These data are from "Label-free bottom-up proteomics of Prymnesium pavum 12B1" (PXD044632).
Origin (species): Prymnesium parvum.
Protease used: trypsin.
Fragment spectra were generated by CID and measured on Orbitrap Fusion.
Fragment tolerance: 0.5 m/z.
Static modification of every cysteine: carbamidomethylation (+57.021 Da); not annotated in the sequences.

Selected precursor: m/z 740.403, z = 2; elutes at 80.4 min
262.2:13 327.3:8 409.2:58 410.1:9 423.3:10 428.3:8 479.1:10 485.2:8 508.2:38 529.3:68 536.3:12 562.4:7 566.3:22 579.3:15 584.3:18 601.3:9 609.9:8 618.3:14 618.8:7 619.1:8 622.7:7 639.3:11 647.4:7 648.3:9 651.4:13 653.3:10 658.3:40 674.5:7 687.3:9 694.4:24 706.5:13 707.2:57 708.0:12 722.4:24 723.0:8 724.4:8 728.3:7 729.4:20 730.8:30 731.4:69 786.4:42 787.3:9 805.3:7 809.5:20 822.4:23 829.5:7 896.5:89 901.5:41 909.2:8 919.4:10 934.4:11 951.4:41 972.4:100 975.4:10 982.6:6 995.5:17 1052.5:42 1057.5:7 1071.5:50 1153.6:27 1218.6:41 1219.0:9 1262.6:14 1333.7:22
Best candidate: LAAATGVSASDLYIK [0.99]
Elemental formula: C66H110N16O22 | Theoretical neutral mass: 1478.7981 Da | Bonds covered: 10 of 14 | Protein: Uncharacterized protein (AB1Y20_013014, A0AB34IN34) | Position in protein: 964-978 | Taxon: Prymnesium parvum | Observed mass: 1478.791 Da | Order not fixed by the main ion series: L1-A2, A9-S10, Y13-I14
What each peak is: 327.3 -> b4, 423.3 -> y3, 428.3 -> b5, 485.2 -> b6, 536.3 -> y4, 566.3 -> b7-H2O, 584.3 -> b7, 639.3 -> y13-H2O++, 648.3 -> y13++, 651.4 -> y5, 653.3 -> b8-H2O, 724.4 -> b9-H2O, 731.4 -> precursor-H2O++, 809.5 -> y7, 829.5 -> b10, 896.5 -> y8, 995.5 -> y9, 1052.5 -> y10, 1057.5 -> b12, 1153.6 -> y11, 1333.7 -> b14